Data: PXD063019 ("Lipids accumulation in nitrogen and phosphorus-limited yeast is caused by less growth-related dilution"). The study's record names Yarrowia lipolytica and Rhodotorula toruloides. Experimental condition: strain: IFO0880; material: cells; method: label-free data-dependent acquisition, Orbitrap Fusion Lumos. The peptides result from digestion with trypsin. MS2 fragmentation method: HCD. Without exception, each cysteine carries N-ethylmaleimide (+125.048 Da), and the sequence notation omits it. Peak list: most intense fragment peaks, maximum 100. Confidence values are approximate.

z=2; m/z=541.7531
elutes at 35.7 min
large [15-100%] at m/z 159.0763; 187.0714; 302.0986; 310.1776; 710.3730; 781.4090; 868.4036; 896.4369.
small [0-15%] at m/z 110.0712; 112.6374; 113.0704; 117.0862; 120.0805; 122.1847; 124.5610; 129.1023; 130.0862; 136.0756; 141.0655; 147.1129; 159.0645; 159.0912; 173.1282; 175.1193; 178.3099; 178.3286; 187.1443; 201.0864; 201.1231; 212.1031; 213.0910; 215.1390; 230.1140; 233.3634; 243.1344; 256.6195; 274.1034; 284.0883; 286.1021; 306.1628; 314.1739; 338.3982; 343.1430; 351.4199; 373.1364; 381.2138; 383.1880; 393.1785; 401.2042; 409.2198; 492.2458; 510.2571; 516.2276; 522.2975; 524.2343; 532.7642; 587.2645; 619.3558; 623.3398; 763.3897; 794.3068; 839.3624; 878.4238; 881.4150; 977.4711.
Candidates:
- N(deam)ADASLEAYK: 98%
Mods: deamidation on N1
Calculated mass: 1081.4928 Da
Mass error: -1.0 ppm
Bonds covered: 8 of 9
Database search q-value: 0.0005
Measured neutral mass: 1081.492 Da
Order not fixed by the main ion series: N1-A2
Matched peaks:
* 159.0763 = a2
* 896.4369 = y8
* 710.3730 = y6
* 187.0714 = b2
* 781.4090 = y7
* 302.0986 = b3
* 310.1776 = y2
* 510.2571 = y4
* 623.3398 = y5
* 381.2138 = y3
* 243.1344 = internal LE
* 173.1282 = internal SL-CO
* 136.0756 = Imm-Y
* 147.1129 = y1
* 878.4238 = y8-H2O
* 215.1390 = internal LE-CO
* 373.1364 = b4
* 129.1023 = y1-H2O
* 130.0862 = y1-NH3
* 201.1231 = internal SL
* 492.2458 = y4-H2O
* 284.0883 = b3-H2O
* 201.0864 = internal EA
* 274.1034 = a3
* 314.1739 = internal LEA
* 401.2042 = internal ASLE